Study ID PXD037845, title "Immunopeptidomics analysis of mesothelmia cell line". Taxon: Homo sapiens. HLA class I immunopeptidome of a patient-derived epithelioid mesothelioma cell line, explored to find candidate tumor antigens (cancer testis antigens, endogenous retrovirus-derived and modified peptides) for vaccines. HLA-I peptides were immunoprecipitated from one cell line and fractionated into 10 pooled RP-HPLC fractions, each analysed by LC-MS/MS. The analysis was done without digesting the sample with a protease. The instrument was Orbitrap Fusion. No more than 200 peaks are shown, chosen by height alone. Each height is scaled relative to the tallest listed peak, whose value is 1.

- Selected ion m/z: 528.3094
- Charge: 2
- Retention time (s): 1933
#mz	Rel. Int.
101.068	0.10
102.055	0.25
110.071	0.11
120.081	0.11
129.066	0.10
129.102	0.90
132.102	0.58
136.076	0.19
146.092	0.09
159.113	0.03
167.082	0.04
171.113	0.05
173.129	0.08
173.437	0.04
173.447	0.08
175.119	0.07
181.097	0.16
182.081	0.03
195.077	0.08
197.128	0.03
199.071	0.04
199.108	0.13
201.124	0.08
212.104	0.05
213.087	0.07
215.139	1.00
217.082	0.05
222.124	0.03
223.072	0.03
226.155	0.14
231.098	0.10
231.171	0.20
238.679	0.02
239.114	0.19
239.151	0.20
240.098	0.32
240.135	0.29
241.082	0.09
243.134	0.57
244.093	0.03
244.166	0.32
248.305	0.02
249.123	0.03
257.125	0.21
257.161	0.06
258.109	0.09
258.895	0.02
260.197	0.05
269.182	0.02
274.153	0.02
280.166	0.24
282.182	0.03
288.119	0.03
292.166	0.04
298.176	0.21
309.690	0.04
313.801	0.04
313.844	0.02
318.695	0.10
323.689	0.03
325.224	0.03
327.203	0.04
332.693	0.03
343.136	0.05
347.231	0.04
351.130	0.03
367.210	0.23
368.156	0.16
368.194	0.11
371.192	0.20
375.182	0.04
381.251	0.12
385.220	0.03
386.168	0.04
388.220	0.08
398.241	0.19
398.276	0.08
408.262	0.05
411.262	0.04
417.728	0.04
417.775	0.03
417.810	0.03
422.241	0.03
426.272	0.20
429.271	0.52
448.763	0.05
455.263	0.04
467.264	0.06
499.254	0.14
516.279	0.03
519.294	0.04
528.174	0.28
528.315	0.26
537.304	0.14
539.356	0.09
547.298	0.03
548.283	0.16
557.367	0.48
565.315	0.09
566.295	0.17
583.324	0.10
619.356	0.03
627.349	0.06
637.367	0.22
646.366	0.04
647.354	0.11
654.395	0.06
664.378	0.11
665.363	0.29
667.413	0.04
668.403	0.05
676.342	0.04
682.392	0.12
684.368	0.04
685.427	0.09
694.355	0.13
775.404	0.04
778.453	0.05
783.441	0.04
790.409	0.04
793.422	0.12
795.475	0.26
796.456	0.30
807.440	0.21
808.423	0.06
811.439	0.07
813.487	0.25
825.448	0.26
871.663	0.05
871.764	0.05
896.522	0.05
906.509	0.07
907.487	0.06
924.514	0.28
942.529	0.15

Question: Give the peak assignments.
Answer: 102.055 (imm(E)), 132.102 (y(1)), 171.113 (internal PT-CO), 173.129 (internal TV-CO), 181.097 (internal PT-H2O), 199.108 (internal PT), 201.124 (internal TV), 215.139 (a(2)), 226.155 (internal KP), 231.171 (y(2)), 240.098 (internal EQ-H2O), 243.134 (b(2)), 257.125 (internal QQ), 257.161 (internal QK), 258.109 (internal EQ), 280.166 (internal PTV-H2O), 298.176 (internal PTV), 327.203 (internal KPT), 368.156 (internal EQQ-H2O), 371.192 (b(3)), 385.220 (internal QQK), 386.168 (internal EQQ), 398.241 (y(7)-H2O²⁺), 411.262 (y(4)-H2O), 426.272 (internal KPTV), 429.271 (y(4)), 455.263 (internal QKPT), 499.254 (b(4)), 539.356 (y(5)-H2O), 557.367 (y(5)), 627.349 (b(5)), 667.413 (y(6)-H2O), 668.403 (y(6)-NH3), 685.427 (y(6)), 795.475 (y(7)-H2O), 796.456 (y(7)-NH3), 807.440 (b(7)-H2O), 808.423 (b(7)-NH3), 813.487 (y(7)), 825.448 (b(7)), 896.522 (a(8)), 906.509 (b(8)-H2O), 907.487 (b(8)-NH3), 924.514 (b(8)), 942.529 (y(8))

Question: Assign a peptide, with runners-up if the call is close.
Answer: LEQQKPTVI
Estimated confidence: very high

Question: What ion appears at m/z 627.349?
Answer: m/z: 627.349 | Ion: b(5) | Description: the first 5 residues (LEQQK), charge 1+

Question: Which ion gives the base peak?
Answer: The ion observed at m/z 215.139 is a(2). It represents the first 2 residues (LE), charge 1+, minus CO.